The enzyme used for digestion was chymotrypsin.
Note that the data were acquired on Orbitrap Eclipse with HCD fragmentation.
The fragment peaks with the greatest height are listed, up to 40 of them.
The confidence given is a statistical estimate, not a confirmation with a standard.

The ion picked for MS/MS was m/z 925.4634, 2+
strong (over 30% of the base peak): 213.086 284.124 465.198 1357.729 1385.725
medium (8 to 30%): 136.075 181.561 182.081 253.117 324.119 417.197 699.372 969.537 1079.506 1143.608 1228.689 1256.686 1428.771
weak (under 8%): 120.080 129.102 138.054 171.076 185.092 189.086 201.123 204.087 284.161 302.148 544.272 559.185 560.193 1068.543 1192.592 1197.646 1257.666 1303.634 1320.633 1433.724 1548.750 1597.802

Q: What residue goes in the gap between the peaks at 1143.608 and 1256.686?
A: Peak-to-peak difference 113.078; matches leucine or isoleucine (L/I), residue mass 113.084.

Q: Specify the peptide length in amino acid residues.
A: 16 residues long.

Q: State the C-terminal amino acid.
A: That is tyrosine (Y).

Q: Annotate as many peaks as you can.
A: 182.081 is y1, 253.117 is y2, 465.198 is y4, 1079.506 is y9, 1192.592 is y10, 1320.633 is y11, 1433.724 is y12, 1548.750 is y13, 189.086 is b2, 417.197 is b4, 1143.608 is b10, 1256.686 is b11, 1385.725 is b12, 1597.802 is b14, 171.076 is b2-H2O, 284.161 is b3-H2O, 1228.689 is a11, 1357.729 is a12, 185.092 is internal PD-CO, 201.123 is internal SL, 213.086 is internal PD, 284.124 is internal PDA, 136.075 is immonium Y

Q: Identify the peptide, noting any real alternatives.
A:
  STLDIQLRESLEPDAY [high]

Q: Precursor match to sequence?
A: Error in ppm: +0.9 (calculated m/z 925.4625).